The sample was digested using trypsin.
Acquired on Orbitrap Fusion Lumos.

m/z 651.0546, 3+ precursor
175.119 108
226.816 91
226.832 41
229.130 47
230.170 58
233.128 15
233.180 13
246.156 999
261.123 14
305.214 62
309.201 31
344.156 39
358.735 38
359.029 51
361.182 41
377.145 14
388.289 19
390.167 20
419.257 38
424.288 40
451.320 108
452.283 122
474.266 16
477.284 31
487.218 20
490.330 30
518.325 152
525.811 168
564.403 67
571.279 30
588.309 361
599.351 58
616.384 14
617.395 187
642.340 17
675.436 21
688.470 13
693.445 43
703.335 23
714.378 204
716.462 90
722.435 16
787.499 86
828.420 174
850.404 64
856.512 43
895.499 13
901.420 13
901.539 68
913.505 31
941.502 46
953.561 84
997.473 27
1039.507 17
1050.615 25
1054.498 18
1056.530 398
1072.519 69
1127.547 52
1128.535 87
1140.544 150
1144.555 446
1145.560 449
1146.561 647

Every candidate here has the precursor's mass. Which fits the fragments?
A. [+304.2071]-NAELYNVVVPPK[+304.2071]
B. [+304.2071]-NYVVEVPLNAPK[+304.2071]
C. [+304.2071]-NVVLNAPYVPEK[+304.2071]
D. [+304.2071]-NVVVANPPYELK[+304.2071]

D, sequence [+304.2071]-NVVVANPPYELK[+304.2071]. b and y ions with a match: 3 for A, 2 for B, 4 for C and 14 for D.

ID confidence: 99%
Fragment assignments: {"305.214": "cleaved tag", "419.257": "b1", "451.320": "y1", "477.284": "y5++", "490.330": "a2", "518.325": "b2", "525.811": "y6++", "564.403": "y2", "617.395": "b3", "675.436": "y3-H2O", "688.470": "a4", "693.445": "y3", "716.462": "b4", "787.499": "b5", "856.512": "y4", "901.539": "b6", "953.561": "y5", "1050.615": "y6"}
Probable second peptide in the scan: [+304.2071]-FFDNIDAR (2+), giving y1 175.119, y2 246.156, y3 361.182, y4 474.266, y5 588.309, b2 599.351, y6 703.335, b3 714.378, b4 828.420, y7 850.404, b5 941.502, b6 1056.530